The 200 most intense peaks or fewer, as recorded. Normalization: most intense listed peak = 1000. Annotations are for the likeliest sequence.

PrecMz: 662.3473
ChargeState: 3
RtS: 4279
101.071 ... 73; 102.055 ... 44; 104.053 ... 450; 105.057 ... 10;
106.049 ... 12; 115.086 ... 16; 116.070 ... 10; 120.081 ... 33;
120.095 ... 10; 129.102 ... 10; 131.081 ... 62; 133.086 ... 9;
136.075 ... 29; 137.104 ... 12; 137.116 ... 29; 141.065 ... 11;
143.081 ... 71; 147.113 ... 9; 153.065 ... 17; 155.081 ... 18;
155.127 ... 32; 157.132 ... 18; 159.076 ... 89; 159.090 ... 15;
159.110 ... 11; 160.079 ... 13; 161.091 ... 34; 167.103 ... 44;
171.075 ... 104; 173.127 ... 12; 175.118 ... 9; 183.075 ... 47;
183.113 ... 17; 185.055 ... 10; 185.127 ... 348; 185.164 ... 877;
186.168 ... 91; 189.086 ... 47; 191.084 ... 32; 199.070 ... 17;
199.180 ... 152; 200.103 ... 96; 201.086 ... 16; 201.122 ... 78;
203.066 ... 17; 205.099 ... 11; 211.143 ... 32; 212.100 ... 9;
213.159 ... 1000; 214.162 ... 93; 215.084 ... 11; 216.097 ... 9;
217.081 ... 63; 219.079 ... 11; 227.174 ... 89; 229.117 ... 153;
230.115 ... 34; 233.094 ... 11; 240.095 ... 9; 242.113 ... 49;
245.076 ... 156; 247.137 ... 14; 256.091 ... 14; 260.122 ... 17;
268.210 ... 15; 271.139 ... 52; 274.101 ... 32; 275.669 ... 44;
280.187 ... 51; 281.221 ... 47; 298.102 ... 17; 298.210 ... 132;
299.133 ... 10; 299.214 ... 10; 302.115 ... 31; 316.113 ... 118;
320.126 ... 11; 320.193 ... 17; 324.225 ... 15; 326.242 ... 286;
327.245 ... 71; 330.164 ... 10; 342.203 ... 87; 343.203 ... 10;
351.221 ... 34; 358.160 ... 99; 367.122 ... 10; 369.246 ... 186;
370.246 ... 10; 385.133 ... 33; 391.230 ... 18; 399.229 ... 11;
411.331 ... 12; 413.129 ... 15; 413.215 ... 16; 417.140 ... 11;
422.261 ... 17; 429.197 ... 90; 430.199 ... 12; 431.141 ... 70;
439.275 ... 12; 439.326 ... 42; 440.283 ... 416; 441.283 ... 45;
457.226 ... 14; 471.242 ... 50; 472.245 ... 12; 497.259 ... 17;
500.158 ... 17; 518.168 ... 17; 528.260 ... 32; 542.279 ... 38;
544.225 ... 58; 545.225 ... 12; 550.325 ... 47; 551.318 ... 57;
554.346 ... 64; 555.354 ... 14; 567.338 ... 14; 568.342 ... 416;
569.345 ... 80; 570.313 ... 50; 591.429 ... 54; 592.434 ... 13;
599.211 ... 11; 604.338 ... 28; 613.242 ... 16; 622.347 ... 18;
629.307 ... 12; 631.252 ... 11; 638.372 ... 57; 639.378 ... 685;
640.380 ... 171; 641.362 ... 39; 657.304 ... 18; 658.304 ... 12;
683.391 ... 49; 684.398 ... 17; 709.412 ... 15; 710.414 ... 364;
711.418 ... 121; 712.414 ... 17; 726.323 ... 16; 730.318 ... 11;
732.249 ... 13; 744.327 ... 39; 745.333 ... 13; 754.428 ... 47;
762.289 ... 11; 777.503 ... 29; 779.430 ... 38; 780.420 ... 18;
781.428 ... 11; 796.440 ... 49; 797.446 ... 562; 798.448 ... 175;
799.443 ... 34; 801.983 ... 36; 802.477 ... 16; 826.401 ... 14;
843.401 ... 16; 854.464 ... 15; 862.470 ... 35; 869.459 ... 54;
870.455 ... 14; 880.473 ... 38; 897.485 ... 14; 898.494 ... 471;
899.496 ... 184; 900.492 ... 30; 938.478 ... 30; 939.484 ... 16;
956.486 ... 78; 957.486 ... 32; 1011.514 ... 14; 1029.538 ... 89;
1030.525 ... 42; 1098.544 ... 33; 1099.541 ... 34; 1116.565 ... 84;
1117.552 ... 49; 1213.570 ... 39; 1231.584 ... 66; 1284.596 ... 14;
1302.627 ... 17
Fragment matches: 213.159 [b2], 185.164 [a2], 639.378 [y6], 797.446 [y8], 898.494 [y9], 104.053 [Imm-M], 440.283 [y4], 568.342 [y5], 710.414 [y7], 185.127 [y1], 326.242 [b3], 369.246 [y3], 899.496 [y9 isotope], 798.448 [y8 isotope], 640.380 [y6 isotope], 245.076 [int(DE)], 229.117 [int(LD)], 199.180 [int(IL-28)], 298.210 [y2], 711.418 [y7 isotope], 316.113 [int(DEA)], 171.075 [int(TS-18)], 358.160 [int(LDE)], 200.103 [int(AQ)], 214.162 [b2 isotope], 186.168 [a2 isotope], 429.197 [int(LDEA)], 1029.538 [y10], 159.076 [int(SA)], 227.174 [int(IL)], 342.203 [int(ILD)], 1116.565 [y11], 569.345 [y5 isotope], 956.486 [b9], 201.122 [int(LD-28)], 101.071 [Imm-Q], 143.081 [int(AA)], 327.245 [b3 isotope], 431.141 [int(DEAD)], 1231.584 [y12], 554.346 [b5], 217.081 [int(DE-28)], 131.081 [int(SA-28)], 551.318 [y5-17], 869.459 [b8], 271.139 [int(AAQ)], 471.242 [int(ILDE)], 683.391 [b6], 242.113 [int(TSA-18)], 183.075 [int(EA-18)], 189.086 [int(TS)], 754.428 [b7], 441.283 [y4 isotope], 102.055 [Imm-E], 439.326 [b4], 1213.570 [y12-18], 779.430 [y8-18], 1099.541 [y11-17], 161.091 [int(TS-28)], 274.101 [int(ADS)], 191.084 [int(SM-28)], 957.486 [b9 isotope], 302.115 [int(SMT-18)], 938.478 [b9-18], 900.492 [y9 2nd isotope], 622.347 [y6-17], 780.420 [y8-17], 203.066 [int(DS)], 1302.627 [y13], 298.102 [int(DEA-18)], 260.122 [int(TSA)], 320.193 [y6^2+], 684.398 [b6 isotope], 115.086 [int(AA-28)], 201.086 [int(EA)], 939.484 [b9-18 isotope], 256.091 [int(ADS-18)], 555.354 [b5 isotope], 870.455 [b8 isotope], 1011.514 [y10-18], 160.079 [int(SA) isotope], 430.199 [int(LDEA) isotope], 411.331 [a4], 472.245 [int(ILDE) isotope], 215.084 [int(MT-18)], 141.065 [int(SA-18)], 233.094 [int(MT)], 781.428 [y8-17 isotope], 399.229 [y8^2+], 205.099 [int(MT-28)], 320.126 [int(SMT)], 219.079 [int(SM)], 185.055 [int(DS-18)], 299.214 [y2 isotope], 105.057 [Imm-M isotope], 343.203 [int(ILD) isotope]
Peptide call: IVILDEADSMTSAAQAALR[Label:13C(6)15N(4)]
Reliability: secure, 99%
Lower-ranked matches: none found
Molecular formula: C77[13C]6H143N19[15N]4O30S; Explained intensity: 84%; Cleavages seen: 17 of 18; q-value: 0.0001; Protein: Replication factor C subunit 4 (RFC4, P35249); Position in protein: 146-164; Protein's organism: Homo sapiens; Measured neutral mass: 1984.020 Da; Residues whose order the peaks leave open: I1-V2

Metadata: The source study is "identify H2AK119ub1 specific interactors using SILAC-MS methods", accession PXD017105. Material from Homo sapiens was analysed. Sample details: strain: HEK293T; material: nuclear extract pull-down; extract: mononucleosome pull-down, in-gel digest; bait: H2AK119ub1 mononucleosome and unmodified H2A mononucleosome mixed. Proteins were cut into peptides with trypsin. Recorded with HCD fragmentation (instrument: Q Exactive).